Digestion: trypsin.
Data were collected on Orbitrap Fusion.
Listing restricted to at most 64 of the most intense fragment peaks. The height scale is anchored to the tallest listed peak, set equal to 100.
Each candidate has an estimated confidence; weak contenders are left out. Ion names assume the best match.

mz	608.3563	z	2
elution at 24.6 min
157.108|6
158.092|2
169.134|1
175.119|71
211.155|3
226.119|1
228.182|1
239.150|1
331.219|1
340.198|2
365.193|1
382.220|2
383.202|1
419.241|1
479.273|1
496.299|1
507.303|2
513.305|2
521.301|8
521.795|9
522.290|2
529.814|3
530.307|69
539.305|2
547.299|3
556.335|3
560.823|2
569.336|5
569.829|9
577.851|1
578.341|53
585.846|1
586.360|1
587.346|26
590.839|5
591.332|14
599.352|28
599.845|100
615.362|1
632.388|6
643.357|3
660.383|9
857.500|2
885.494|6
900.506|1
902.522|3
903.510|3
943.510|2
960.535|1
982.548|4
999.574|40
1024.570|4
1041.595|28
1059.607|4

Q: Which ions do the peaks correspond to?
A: 157.108 -> y(1)-H2O, 158.092 -> y(1)-NH3, 175.119 -> y(1), 226.119 -> internal PQ, 228.182 -> a(2), 239.150 -> b(2)-NH3, 331.219 -> y(2), 382.220 -> internal PQR, 419.241 -> b(3), 521.301 -> b(8) 2+, 521.795 -> y(8)-NH3 2+, 530.307 -> y(8) 2+, 539.305 -> y(4)-NH3, 547.299 -> b(4), 556.335 -> y(4), 599.352 -> prec-H2O 2+, 599.845 -> prec-NH3 2+, 632.388 -> a(5), 643.357 -> b(5)-NH3, 660.383 -> b(5), 857.500 -> a(7), 885.494 -> b(7), 943.510 -> y(7)-NH3, 960.535 -> y(7), 1024.570 -> b(8)-NH3, 1041.595 -> b(8), 1059.607 -> y(8)

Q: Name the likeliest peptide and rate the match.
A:
- RVYQIPQRR - 0.99

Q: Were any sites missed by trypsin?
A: Yes: after R1 and R8 (2 in all).